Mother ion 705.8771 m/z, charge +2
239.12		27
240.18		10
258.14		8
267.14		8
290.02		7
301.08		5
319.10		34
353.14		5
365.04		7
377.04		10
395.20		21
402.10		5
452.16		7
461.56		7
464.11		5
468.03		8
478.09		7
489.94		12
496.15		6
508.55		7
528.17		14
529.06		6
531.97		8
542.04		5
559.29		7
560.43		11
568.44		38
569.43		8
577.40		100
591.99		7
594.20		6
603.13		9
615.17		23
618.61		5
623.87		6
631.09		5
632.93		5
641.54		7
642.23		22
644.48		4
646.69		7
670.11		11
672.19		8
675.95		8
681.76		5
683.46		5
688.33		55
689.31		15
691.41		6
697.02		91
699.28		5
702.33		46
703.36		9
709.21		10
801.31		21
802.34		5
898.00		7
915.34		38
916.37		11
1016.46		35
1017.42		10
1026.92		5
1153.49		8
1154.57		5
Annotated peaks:
- 528.17: y4
- 615.17: y5
- 702.33: y6
- 801.31: y7
- 915.34: y8
- 1016.46: y9
- 1153.49: y10
- 577.40: y10^2
- 642.23: y11^2
- 258.14: b2
- 395.20: b3
- 496.15: b4
- 709.21: b6
- 377.04: b3-H2O
- 478.09: b4-H2O
- 468.03: a4
- 697.02: prec-H2O^2
- 529.06: y4+i
- 703.36: y6+i
- 802.34: y7+i
- 916.37: y8+i
- 1017.42: y9+i
- 1154.57: y10+i
Call: KEHTNVSSPQKR - 0.99
Modifications: none | Precursor error: +1.5 ppm | Cleavages seen: 8 of 11 | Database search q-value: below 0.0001 | Neutral mass: 1409.740 Da | Order not shown by the fragments: P9-R12

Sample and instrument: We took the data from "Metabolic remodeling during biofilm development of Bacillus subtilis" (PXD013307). The biological source of the sample is Bacillus subtilis subsp. subtilis NCIB 3610 = ATCC 6051 = DSM 10. Sample conditions: strain: NCIB 3610; material: pellicle biofilm cells; time: 28 h. Digested with trypsin. Fragment ions were generated by HCD. Fragments were measured at unit resolution, so match them within 0.5 m/z.